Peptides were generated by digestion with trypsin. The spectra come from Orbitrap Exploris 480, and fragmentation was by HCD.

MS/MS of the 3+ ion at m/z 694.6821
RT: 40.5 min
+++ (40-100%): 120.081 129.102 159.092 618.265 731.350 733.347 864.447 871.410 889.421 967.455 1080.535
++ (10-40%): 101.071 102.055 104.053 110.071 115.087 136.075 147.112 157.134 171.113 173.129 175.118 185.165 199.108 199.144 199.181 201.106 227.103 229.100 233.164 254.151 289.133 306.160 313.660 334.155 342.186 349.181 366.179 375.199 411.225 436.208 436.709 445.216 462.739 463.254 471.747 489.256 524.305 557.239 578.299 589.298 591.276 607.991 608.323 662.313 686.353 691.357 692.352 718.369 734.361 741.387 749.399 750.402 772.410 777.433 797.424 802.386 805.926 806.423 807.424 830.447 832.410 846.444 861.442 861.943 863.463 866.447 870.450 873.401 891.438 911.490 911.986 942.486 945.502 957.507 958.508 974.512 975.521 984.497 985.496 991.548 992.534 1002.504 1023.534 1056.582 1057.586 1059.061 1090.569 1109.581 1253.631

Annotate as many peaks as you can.
* 147.112 = y1
* 411.225 = y3
* 524.305 = y4
* 750.402 = y6
* 807.424 = y7
* 864.447 = y8
* 967.455 = y9
* 1080.535 = y10
* 618.265 = b5
* 731.350 = b6
* 366.179 = b6++
* 802.386 = b7
* 889.421 = b8
* 445.216 = b8++
* 1002.504 = b9
* 129.102 = y1-H2O
* 846.444 = y8-H2O
* 871.410 = b8-H2O
* 436.208 = b8-H2O++
* 984.497 = b9-H2O
* 974.512 = a9
* 102.055 = E immonium
* 110.071 = H immonium
* 136.075 = Y immonium
* 436.709 = b8-H2O++ 13C
* 985.496 = b9-H2O 13C

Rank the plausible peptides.
HGPYYIASLICGGPELYTK (99%)